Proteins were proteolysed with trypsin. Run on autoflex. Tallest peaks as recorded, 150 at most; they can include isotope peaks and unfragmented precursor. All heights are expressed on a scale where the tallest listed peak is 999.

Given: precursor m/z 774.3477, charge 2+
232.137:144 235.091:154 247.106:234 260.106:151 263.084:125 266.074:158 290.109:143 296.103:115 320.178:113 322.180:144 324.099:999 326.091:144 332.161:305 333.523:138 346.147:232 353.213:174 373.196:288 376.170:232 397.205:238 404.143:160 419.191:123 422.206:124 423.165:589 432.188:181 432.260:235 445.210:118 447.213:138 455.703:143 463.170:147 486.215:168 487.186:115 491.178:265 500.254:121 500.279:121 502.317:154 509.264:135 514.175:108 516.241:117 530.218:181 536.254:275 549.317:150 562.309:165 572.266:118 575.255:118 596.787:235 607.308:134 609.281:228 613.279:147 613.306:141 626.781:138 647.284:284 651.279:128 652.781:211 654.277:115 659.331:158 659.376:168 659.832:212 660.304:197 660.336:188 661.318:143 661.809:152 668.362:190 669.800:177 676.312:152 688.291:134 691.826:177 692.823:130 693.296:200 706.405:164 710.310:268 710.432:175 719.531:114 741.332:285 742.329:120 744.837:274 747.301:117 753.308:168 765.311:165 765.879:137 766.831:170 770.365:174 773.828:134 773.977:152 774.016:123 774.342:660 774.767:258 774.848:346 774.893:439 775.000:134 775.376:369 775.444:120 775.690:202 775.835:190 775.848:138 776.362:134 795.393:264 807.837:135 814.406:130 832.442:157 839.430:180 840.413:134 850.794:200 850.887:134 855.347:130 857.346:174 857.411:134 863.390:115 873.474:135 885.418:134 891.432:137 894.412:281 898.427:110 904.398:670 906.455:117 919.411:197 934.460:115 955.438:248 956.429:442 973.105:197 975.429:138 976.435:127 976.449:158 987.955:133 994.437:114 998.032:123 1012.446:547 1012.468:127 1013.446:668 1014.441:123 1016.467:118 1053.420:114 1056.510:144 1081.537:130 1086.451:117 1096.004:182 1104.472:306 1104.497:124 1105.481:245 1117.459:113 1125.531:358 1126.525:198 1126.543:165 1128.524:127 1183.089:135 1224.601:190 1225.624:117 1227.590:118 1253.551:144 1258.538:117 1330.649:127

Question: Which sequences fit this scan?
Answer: YC[+57.0215]VLGC[+57.0215]ESFISGR
Assignment confidence: 0.99

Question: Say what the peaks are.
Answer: 324.10 [b2] | 1013.45 [y9 13C] | 423.17 [b3] | 1012.45 [y9] | 1125.53 [y10] | 536.25 [b4] | 795.39 [y7] | 955.44 [y8] | 432.26 [y4] | 1126.53 [y10 13C] | 1224.60 [y11] | 753.31 [b6] | 562.31 [y5-NH3] | 1126.54 [y10 13C] | 232.14 [y2] | 1014.44 [y9 13C2] | 575.26 [b5-H2O] | 296.10 [a2] | 994.44 [y9-H2O]